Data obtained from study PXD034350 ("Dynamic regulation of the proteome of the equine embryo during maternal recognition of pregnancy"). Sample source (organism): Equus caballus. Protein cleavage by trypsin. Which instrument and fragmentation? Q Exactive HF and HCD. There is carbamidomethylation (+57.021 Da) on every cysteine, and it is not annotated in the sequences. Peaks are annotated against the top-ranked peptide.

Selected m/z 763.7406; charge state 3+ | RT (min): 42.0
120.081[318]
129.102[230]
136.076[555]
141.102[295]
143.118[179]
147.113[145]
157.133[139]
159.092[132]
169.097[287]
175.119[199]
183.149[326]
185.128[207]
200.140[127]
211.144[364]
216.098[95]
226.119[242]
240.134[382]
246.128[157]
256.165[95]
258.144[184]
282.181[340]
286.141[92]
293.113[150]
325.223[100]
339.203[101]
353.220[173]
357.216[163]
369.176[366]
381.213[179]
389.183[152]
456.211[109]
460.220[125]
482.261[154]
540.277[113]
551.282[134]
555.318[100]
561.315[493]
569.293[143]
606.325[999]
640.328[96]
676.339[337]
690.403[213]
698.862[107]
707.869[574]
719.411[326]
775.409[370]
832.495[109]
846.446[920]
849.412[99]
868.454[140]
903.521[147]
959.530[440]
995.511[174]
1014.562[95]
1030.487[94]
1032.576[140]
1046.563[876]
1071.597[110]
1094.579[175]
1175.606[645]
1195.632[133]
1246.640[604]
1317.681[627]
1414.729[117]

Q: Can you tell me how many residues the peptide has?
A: It contains 22 residues.

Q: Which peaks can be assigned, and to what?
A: 147.113: y(1), 381.213: y(3), 606.325: y(5), 719.411: y(6), 832.495: y(7), 903.521: y(8), 1032.576: y(9), 1195.632: y(10), 185.128: b(2), 256.165: b(3), 357.216: b(4), 555.318: b(6), 995.511: b(11), 1094.579: b(12), 129.102: y(1)-H2O, 200.140: y(2)-H2O, 1014.562: y(9)-H2O, 339.203: b(4)-H2O, 157.133: a(2), 216.098: int GAS, 226.119: int PGA, 389.183: int PQY, 460.220: int PQYA, 540.277: int PGASQV, 136.076: imm. Y

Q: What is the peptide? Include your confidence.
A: {"LAATPTPGASQVYEALLPQYAK": 0.99}
Likely co-fragmented peptide: LPAAESLAVDWVTR, 2+, precursor 764.41. Ions: 175.119: y(1), 211.144: b(2), 282.181: b(3), 353.220: b(4), 482.261: b(5), 561.315: y(4), 569.293: b(6), 676.339: y(5), 775.409: y(6), 846.446: y(7), 959.530: y(8), 1046.563: y(9), 1175.606: y(10), 1246.640: y(11), 1317.681: y(12), 1414.729: y(13)